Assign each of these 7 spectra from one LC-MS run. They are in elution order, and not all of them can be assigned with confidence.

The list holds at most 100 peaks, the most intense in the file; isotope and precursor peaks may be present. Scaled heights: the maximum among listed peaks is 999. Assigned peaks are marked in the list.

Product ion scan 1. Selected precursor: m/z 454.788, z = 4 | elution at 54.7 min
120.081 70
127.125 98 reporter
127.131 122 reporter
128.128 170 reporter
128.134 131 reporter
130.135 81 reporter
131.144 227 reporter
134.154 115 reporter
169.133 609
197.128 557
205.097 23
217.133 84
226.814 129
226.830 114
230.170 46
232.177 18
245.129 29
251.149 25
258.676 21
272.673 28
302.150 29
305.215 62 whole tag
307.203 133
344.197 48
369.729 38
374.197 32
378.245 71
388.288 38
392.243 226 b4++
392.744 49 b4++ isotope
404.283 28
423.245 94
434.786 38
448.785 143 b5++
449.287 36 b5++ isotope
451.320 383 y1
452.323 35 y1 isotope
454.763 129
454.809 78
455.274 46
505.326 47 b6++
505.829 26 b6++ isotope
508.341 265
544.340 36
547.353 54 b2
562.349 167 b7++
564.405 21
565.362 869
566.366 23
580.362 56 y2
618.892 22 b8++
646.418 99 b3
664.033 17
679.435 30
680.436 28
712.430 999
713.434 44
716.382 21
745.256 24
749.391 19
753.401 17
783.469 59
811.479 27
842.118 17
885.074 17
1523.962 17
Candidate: NK[TMTpro]VHIINLEK[TMTpro] (0.99)

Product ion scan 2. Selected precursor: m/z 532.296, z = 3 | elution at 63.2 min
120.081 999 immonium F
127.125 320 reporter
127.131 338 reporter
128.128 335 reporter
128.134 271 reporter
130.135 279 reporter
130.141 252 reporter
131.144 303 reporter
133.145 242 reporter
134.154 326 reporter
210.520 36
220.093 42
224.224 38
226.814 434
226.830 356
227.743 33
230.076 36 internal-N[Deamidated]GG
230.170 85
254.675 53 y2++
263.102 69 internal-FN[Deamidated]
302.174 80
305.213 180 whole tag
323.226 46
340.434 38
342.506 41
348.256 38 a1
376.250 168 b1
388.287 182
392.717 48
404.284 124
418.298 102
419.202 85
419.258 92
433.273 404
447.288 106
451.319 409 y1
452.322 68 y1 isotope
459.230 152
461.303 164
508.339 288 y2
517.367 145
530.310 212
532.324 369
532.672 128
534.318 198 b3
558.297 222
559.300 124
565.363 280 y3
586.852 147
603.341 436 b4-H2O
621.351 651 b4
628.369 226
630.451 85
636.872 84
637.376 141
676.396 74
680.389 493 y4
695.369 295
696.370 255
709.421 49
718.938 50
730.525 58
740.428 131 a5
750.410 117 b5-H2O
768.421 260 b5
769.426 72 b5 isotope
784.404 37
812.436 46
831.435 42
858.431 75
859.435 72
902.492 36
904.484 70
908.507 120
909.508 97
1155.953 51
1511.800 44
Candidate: [TMTpro]-ASASFFN[Deamidated]GGK[TMTpro] (0.90)

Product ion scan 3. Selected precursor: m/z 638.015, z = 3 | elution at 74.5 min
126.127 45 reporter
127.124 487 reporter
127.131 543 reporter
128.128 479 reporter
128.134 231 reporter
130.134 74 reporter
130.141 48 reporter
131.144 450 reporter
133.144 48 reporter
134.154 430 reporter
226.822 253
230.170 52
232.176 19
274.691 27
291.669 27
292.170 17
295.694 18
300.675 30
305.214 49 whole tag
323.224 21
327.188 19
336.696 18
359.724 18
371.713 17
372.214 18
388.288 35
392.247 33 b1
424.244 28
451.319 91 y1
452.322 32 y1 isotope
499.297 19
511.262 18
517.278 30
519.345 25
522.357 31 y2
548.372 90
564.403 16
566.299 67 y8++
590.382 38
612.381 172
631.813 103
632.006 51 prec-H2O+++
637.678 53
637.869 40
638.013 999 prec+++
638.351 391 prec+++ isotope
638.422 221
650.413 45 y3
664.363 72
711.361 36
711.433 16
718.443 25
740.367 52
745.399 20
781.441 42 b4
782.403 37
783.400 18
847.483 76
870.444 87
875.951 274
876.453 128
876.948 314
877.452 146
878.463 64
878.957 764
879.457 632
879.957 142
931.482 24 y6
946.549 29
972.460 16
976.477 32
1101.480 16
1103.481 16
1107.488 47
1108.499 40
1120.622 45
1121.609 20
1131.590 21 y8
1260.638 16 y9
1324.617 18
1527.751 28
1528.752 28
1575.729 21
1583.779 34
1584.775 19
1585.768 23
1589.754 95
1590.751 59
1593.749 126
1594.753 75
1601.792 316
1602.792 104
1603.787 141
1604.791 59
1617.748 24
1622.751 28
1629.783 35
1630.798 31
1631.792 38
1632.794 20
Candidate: [TMTpro]-SFLESLGSDQAK[TMTpro] with a sodium ion in place of a proton (+21.982 Da); the site is not settled (0.40)

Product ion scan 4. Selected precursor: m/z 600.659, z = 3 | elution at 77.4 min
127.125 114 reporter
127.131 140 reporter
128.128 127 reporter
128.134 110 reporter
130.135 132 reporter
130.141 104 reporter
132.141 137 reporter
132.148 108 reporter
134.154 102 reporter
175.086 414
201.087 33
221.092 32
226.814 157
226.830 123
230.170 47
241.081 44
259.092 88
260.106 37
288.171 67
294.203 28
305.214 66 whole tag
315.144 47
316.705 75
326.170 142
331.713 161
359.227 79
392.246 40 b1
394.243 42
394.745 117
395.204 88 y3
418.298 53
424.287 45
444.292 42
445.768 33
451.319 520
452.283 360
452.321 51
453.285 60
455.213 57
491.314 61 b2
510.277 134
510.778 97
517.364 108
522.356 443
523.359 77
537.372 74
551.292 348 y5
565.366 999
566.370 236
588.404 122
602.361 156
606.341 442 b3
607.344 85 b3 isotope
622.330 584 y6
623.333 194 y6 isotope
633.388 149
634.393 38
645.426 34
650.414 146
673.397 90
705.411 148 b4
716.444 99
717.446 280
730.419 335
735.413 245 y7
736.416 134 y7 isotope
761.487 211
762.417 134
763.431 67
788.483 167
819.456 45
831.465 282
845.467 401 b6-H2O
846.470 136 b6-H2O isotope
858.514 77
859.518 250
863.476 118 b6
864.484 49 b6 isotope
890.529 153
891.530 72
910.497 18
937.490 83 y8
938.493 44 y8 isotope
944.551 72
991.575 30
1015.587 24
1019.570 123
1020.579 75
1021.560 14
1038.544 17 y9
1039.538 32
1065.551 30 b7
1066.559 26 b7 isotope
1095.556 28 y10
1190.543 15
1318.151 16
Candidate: [TMTpro]-SVDVGTW[Oxidation]IAGVGYR (0.90)

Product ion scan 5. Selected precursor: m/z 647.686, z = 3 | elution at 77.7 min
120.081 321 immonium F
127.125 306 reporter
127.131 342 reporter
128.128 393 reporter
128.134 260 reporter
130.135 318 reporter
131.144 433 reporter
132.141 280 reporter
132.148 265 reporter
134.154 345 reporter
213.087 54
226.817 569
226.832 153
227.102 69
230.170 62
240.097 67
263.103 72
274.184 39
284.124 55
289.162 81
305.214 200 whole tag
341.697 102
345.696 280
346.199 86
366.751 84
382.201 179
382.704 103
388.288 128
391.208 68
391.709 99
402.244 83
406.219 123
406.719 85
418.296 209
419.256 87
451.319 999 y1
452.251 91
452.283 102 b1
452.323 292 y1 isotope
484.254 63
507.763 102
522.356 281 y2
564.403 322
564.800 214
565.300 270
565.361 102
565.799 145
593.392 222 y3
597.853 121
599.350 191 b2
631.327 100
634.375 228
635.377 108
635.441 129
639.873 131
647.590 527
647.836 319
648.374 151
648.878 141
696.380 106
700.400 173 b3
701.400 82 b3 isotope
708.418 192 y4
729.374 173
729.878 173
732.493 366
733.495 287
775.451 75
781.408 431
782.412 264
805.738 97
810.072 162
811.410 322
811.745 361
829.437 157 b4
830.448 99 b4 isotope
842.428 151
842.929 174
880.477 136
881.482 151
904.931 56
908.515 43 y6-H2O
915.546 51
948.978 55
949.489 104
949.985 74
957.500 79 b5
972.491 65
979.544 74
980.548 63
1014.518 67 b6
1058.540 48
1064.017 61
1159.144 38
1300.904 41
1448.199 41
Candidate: [TMTpro]-FFTEQGAFDAAK[TMTpro] isolated at M+1 (0.99)

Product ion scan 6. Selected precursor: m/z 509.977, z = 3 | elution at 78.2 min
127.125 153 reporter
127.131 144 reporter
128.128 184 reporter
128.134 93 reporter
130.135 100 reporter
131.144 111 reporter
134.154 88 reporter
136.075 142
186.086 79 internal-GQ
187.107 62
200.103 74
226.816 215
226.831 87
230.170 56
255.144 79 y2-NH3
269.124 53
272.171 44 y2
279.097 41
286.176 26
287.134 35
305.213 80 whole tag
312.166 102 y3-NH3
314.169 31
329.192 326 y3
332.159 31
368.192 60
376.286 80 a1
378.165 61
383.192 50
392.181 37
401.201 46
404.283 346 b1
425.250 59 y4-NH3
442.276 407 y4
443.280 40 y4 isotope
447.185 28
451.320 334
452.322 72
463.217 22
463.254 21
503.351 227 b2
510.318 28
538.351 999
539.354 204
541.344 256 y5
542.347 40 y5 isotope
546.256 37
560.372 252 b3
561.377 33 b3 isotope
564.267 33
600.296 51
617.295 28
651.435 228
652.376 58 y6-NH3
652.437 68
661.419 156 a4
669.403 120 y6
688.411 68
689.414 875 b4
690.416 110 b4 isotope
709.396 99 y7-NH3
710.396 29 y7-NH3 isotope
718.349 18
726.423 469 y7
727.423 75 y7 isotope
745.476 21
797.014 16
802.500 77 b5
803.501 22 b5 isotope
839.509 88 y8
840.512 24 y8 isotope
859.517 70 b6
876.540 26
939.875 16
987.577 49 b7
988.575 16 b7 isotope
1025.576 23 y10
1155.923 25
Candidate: [TMTpro]-VVGQ[Deamidated]LGQVLGPR (0.99)

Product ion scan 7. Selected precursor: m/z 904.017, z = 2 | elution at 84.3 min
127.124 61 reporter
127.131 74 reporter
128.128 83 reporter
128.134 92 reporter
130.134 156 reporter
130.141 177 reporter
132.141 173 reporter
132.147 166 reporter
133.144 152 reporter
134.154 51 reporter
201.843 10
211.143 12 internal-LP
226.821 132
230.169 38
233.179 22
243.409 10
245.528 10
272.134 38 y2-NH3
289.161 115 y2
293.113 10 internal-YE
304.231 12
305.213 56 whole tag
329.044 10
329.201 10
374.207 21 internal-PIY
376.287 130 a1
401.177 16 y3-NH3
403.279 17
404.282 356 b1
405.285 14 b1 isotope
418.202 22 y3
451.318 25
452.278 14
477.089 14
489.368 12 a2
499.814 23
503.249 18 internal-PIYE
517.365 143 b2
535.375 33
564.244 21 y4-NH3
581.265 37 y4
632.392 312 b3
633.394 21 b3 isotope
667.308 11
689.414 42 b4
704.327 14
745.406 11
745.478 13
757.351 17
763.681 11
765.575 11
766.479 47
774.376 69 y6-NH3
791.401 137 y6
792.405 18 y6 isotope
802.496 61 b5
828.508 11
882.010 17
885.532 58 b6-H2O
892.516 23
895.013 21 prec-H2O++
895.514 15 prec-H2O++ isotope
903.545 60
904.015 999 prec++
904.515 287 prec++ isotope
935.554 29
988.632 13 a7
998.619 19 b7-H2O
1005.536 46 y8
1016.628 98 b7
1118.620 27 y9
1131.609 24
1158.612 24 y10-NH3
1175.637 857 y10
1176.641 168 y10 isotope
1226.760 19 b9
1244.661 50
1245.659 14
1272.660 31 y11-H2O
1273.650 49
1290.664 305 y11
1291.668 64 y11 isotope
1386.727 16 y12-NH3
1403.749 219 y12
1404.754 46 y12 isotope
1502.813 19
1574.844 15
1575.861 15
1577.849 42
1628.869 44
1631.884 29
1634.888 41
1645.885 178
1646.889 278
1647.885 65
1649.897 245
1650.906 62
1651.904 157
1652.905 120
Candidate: [TMTpro]-VLN[Deamidated]GITLPIYENR (0.99)

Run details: Protein digestion was performed with trypsin. Instrument for these spectra: Orbitrap Fusion Lumos.